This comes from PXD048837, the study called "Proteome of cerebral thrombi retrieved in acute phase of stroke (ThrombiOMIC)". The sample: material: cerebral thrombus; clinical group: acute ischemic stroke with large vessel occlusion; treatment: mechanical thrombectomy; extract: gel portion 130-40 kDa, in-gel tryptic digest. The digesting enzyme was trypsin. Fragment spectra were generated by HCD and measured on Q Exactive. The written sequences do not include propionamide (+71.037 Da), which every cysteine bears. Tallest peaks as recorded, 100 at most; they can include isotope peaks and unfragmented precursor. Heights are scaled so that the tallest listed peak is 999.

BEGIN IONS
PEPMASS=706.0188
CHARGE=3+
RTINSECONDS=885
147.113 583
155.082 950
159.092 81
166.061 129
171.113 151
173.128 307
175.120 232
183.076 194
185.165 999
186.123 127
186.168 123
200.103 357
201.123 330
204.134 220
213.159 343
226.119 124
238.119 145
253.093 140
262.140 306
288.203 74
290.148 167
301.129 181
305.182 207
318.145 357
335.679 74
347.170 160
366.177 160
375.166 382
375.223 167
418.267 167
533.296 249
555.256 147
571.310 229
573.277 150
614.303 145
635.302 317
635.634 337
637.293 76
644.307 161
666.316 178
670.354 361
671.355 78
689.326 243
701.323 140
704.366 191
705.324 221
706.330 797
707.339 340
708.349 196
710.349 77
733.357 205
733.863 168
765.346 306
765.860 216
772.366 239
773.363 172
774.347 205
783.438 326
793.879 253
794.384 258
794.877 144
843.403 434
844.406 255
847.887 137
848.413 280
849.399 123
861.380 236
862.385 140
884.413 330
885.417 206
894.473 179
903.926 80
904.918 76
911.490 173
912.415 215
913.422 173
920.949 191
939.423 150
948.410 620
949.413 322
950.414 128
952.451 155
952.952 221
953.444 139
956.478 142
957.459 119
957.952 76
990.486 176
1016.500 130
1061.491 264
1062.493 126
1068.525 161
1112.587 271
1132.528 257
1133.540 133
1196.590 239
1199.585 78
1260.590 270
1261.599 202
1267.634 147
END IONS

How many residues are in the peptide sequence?
Residues: 21.

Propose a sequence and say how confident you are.
IVPGYGPTAGAAISSHM[+15.9949]DIDK, 0.99

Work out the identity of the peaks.
| m/z | ion |
|---|---|
| 147.113 | y1 |
| 185.165 | a2 |
| 186.168 | a2+i |
| 200.103 | internal AGA |
| 213.159 | b2 |
| 262.140 | y2 |
| 318.145 | internal PGY |
| 375.166 | internal PGYG |
| 375.223 | y3 |
| 635.302 | y19(3+) |
| 635.634 | y19(3+)+i |
| 637.293 | y5 |
| 666.316 | y13(2+) |
| 710.349 | y6-64 |
| 774.347 | y6 |
| 793.879 | y16(2+) |
| 794.384 | y16(2+)+i |
| 861.380 | y7 |
| 862.385 | y7+i |
| 884.413 | y8-64 |
| 885.417 | y8-64+i |
| 903.926 | y18(2+) |
| 948.410 | y8 |
| 949.413 | y8+i |
| 950.414 | y8+2i |
| 952.451 | y19(2+) |
| 952.952 | y19(2+)+i |
| 1061.491 | y9 |
| 1062.493 | y9+i |
| 1132.528 | y10 |
| 1133.540 | y10+i |
| 1196.590 | y12-64 |
| 1260.590 | y12 |
| 1261.599 | y12+i |
| 1267.634 | y13-64 |